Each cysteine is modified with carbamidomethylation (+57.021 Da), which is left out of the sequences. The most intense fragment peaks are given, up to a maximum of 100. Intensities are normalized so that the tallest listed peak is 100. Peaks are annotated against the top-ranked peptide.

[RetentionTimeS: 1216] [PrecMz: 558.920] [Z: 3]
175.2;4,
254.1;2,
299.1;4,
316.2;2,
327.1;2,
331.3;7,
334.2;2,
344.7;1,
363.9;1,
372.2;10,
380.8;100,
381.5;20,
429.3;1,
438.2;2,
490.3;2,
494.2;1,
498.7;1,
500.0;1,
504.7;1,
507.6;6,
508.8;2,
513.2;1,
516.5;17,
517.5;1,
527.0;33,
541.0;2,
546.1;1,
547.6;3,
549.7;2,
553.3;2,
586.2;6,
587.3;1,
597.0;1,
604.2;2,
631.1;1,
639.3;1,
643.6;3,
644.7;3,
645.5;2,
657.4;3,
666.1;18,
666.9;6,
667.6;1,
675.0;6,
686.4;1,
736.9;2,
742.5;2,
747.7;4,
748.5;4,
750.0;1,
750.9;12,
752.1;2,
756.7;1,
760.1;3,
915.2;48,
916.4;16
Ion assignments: [(175.2, "y1 +R"), (490.3, "y3 +WE"), (380.8, "y5 2+ +NR"), (516.5, "y7 2+ +RD"), (675.0, "y10 2+ +AMD"), (915.2, "b7"), (750.9, "b11 2+"), (666.1, "y10-H2O 2+"), (299.1, "a2"), (916.4, "b7 13C")]
Ranked matches: {"YYAMDRDNRWER": "99%"}
Elemental formula: C72H103N23O22S
Monoisotopic mass: 1673.7369 Da
Intensity explained: 59%
Bonds covered: 5 of 11
Source protein: 2,3-bisphosphoglycerate-independent phosphoglycerate mutase (gpmI, A0A2T5IN72)
Location: 186-197
Taxon: Trichococcus patagoniensis

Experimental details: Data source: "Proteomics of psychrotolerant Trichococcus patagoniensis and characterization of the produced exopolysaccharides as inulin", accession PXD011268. The origin of the sample is Trichococcus patagoniensis. Conditions of this sample: strain: DSM 18806T; material: cells; treatment: growth at 30 °C; extract: French press lysate, in-gel tryptic digest; fraction: gel slice b. The proteins had been digested by trypsin. Data were collected with CID fragmentation on LTQ Orbitrap. Low-resolution MS/MS; allow 0.5 m/z on fragment masses.